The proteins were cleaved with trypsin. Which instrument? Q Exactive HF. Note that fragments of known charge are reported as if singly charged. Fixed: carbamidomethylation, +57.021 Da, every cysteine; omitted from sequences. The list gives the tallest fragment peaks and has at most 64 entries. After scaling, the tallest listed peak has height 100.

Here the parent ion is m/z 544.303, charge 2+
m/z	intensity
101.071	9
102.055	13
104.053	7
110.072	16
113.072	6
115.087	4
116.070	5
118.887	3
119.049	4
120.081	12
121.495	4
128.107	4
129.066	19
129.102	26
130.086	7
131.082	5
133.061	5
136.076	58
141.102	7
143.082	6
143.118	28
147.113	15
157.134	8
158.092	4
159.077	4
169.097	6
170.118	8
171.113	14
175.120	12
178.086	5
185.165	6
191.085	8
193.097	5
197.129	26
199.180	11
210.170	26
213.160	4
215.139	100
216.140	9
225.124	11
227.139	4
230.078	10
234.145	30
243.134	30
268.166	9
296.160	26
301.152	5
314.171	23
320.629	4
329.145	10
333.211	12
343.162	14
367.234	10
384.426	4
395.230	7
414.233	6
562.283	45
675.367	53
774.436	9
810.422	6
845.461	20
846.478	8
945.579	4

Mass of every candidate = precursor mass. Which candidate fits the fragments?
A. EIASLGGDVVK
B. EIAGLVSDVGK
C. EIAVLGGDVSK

EIAVLGGDVSK, option C.

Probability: 99%
Peak assignments: 147.11 is y1, 234.15 is y2, 333.21 is y3, 562.28 is y6, 675.37 is y7, 774.44 is y8, 243.13 is b2, 314.17 is b3, 129.10 is y1-H2O, 130.09 is y1-NH3, 414.23 is y9-H2O^2, 225.12 is b2-H2O, 296.16 is b3-H2O, 395.23 is b4-H2O, 102.06 is a1, 215.14 is a2, 143.12 is int AV-CO, 171.11 is int AV, 185.17 is int VL-CO, 213.16 is int VL, 230.08 is int GGD, 329.15 is int GGDV, 343.16 is int LGGD, 216.14 is a2 M+1